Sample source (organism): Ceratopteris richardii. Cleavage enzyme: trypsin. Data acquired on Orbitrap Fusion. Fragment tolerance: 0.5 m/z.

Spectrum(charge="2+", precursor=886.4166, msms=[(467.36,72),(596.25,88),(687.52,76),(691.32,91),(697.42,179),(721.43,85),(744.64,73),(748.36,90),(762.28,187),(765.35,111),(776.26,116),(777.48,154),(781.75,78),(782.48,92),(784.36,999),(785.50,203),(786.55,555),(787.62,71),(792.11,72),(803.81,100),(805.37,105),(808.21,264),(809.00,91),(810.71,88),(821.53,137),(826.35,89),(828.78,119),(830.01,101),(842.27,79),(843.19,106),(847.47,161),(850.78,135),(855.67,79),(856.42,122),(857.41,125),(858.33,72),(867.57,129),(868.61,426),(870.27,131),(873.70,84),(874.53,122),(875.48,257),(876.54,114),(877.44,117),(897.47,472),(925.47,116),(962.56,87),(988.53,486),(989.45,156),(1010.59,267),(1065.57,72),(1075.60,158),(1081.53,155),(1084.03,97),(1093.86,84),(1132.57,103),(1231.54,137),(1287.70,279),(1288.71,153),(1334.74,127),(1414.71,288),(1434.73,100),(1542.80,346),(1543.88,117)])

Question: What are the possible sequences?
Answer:
  ALMDEMALISTEEYR: very strong

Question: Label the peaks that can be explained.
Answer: 467.36: y3, 596.25: y4, 697.42: y5, 784.36: y6, 897.47: y7, 1010.59: y8, 1081.53: y9, 691.32: b6, 762.28: b7, 875.48: b8, 988.53: b9, 1075.60: b10, 1434.73: b13, 857.41: b8-18, 1287.70: b12-18, 847.47: a8, 877.44: precursor-18(2+), 785.50: y6 M+1, 858.33: b8-18 M+1, 876.54: b8 M+1, 989.45: b9 M+1, 1288.71: b12-18 M+1

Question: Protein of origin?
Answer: phosphoenolpyruvate carboxylase (KP509_13G014900, A0A8T2TFL7), residues 718 to 732.

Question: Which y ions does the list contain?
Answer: y3, y4, y5, y6, y7, y8 and y9.